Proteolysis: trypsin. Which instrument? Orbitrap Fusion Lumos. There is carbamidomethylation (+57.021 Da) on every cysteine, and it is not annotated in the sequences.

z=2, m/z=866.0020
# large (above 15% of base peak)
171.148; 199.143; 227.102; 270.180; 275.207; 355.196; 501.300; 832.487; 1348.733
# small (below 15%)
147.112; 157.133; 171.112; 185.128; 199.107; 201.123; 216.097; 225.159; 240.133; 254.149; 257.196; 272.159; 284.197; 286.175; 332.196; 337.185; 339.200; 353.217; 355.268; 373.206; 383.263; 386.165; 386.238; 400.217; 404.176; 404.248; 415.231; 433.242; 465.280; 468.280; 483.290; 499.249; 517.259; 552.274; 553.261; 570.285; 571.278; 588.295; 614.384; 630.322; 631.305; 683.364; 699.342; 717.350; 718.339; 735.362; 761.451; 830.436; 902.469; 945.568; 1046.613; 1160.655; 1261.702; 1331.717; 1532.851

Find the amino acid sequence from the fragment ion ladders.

The precursor at m/z 866.0020, charge 2+, has a neutral mass of 1729.989 Da.

y series, reading in from the C-terminus, initial value water plus a proton (19.018):
y1 147.112: +128.094 = K
y2 275.207: +128.095 = K
y3 404.248: +129.041 = E
y4 501.300: +97.052 = P
y5 614.384: +113.084 = L/I
y6 761.451: +147.067 = F
y7 832.487: +71.036 = A
y8 945.568: +113.081 = L/I
y9 1046.613: +101.045 = T
y10 1160.655: +114.042 = N
y11 1261.702: +101.047 = T
y12 1348.733: +87.031 = S
y14 1532.851: +184.118 = possibly A + L/I (order not shown)
The gap from the last y ion to the whole peptide (MH+) is 198.15, which corresponds to perhaps V + V

Starting from a proton (1.007), the b series reads from the N-terminus:
b2 199.143: +198.136 = perhaps V + V
b3 270.180: +71.037 = A
b4 383.263: +113.083 = L/I

Sequence with mass gaps: [198.136 Da]ALSTNTLAFLPEKK. Read L as L or I.

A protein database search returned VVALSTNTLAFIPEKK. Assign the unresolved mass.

198.136: VV, 198.137 by calculation
Total: 1729.998 Da calculated, 1729.989 Da from the precursor.

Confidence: confident
Explained peaks: 147.112: y1 | 157.133: AL-CO internal | 171.112: VA internal | 171.148: a2 | 185.128: AL internal | 199.107: PE-CO internal | 199.143: b2 | 201.123: LS internal | 216.097: TN internal | 227.102: PE internal | 254.149: ALS-H2O internal | 257.196: y2-H2O | 270.180: b3 | 272.159: ALS internal | 275.207: y2 | 284.197: VAL internal | 286.175: TLA internal | 332.196: LAF internal | 337.185: PEK-H2O internal | 355.196: PEK internal | 355.268: a4 | 373.206: ALST internal | 383.263: b4 | 386.238: y3-H2O | 400.217: NTLA internal | 404.176: STNT internal | 404.248: y3 | 433.242: TLAF internal | 468.280: IPEK internal | 483.290: y4-H2O | 501.300: y4 | 614.384: y5 | 761.451: y6 | 832.487: y7 | 945.568: y8 | 1046.613: y9 | 1160.655: y10 | 1261.702: y11 | 1331.717: y12-NH3 | 1348.733: y12 | 1532.851: y14